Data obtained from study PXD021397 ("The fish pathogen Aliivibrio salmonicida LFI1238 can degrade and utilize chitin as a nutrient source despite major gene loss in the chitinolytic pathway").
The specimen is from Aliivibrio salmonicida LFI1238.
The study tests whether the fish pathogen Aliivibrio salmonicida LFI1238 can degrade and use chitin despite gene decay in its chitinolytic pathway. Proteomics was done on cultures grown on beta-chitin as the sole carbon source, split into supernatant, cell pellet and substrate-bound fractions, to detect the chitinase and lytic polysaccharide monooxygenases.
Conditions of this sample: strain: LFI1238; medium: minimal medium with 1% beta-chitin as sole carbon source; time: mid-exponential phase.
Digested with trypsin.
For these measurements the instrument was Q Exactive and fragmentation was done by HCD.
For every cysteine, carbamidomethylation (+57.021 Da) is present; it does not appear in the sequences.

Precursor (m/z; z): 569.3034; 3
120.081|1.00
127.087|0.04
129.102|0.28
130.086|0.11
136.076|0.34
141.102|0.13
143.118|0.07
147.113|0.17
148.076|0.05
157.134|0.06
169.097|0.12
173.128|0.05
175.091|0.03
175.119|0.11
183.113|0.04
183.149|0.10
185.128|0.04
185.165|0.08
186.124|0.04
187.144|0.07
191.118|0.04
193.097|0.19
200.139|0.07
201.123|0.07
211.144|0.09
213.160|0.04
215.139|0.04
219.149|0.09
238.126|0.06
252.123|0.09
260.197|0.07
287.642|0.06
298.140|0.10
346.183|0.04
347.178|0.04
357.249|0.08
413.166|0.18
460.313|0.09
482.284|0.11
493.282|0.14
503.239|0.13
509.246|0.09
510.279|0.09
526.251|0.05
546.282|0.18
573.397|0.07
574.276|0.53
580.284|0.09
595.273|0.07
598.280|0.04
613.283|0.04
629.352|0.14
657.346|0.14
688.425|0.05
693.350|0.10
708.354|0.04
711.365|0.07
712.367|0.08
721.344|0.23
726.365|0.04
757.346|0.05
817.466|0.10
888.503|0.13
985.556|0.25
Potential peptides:
#1 M[+15.9949]RAQAFPAEDISLLK (confidence 99%)
Modified residues: oxidation on M1
Formula: C75H124N20O23S
Mass error: +0.9 ppm
Intensity explained: 66%
Protein match: NAD-or NADP-dependent oxidoreductase (VSAL_I1160, B6EJI2)
Organism: Aliivibrio salmonicida
Order not shown by the fragments: M1-Q4
Assigned peaks:
120.081|1.00 imm(F)
127.087|0.04 ?
129.102|0.28 y1-H2O
130.086|0.11 y1-NH3
136.076|0.34 ?
141.102|0.13 PA-CO internal
143.118|0.07 ?
147.113|0.17 y1
148.076|0.05 ?
157.134|0.06 ?
169.097|0.12 PA internal
173.128|0.05 IS-CO internal
175.091|0.03 ?
175.119|0.11 ?
183.113|0.04 IS-H2O internal
183.149|0.10 ?
185.128|0.04 ?
185.165|0.08 ?
186.124|0.04 ?
187.144|0.07 y3^2
191.118|0.04 ?
193.097|0.19 ?
200.139|0.07 ?
201.123|0.07 IS internal
211.144|0.09 ?
213.160|0.04 ?
215.139|0.04 ?
219.149|0.09 ?
238.126|0.06 ?
252.123|0.09 b4^2
260.197|0.07 y2
287.642|0.06 b5^2
298.140|0.10 PAE internal
346.183|0.04 ?
347.178|0.04 ?
357.249|0.08 ?
413.166|0.18 PAED internal
460.313|0.09 y4
482.284|0.11 ?
493.282|0.14 y9^2
503.239|0.13 b4
509.246|0.09 ?
510.279|0.09 b5-CH4SO
526.251|0.05 PAEDI internal
546.282|0.18 a5
573.397|0.07 y5
574.276|0.53 b5
580.284|0.09 ?
595.273|0.07 ?
598.280|0.04 ?
613.283|0.04 PAEDIS internal
629.352|0.14 ?
657.346|0.14 b6-CH4SO
688.425|0.05 y6
693.350|0.10 a6
708.354|0.04 ?
711.365|0.07 ?
712.367|0.08 ?
721.344|0.23 b6
726.365|0.04 ?
757.346|0.05 ?
817.466|0.10 y7
888.503|0.13 y8
985.556|0.25 y9